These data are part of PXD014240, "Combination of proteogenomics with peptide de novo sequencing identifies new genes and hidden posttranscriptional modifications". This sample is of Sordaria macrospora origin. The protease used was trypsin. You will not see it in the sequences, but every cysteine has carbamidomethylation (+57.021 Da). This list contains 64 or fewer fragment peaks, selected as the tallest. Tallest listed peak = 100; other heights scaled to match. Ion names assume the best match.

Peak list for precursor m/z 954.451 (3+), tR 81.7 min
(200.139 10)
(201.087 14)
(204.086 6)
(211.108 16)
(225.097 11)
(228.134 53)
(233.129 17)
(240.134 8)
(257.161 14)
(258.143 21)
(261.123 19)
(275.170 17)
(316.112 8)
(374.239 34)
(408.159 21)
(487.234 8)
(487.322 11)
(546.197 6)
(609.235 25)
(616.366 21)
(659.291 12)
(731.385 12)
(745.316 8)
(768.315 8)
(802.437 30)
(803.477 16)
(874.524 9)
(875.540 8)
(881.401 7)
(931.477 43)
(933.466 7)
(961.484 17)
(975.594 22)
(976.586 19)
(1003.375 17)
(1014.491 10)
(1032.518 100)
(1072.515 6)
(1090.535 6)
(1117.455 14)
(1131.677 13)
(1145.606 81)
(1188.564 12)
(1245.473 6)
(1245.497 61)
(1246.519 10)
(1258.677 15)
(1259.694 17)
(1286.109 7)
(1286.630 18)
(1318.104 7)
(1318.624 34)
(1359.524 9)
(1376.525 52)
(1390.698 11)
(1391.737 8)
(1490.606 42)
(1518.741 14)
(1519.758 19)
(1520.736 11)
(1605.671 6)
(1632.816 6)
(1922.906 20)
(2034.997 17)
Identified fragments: y2 +QK = 275.170; y3 +V = 374.239; y4 +I = 487.322; y5 +E = 616.366; y6 +D = 731.385; y7 +A = 802.437; y8 +E = 931.477; y9 +T = 1032.518; y10 +L = 1145.606; y11 +I = 1258.677; b2 +IN = 228.134; y2-H2O = 257.161; y2-NH3 = 258.143; y9-H2O = 1014.491; b2-NH3 = 211.108; a2 = 200.139; int. EAD = 316.112
Likeliest peptide: INPYMSNPCHIEM(+15.99)ILTEADEIVQK (low) or INPYM(+15.99)SNPCHIEMILTEADEIVQK (low)
From protein: Large ribosomal subunit protein uL22 (SMACR_02562, A0A8S8ZDH9); Location: 136-159; Taxon: Sordaria macrospora; Measured neutral mass: 2860.331 Da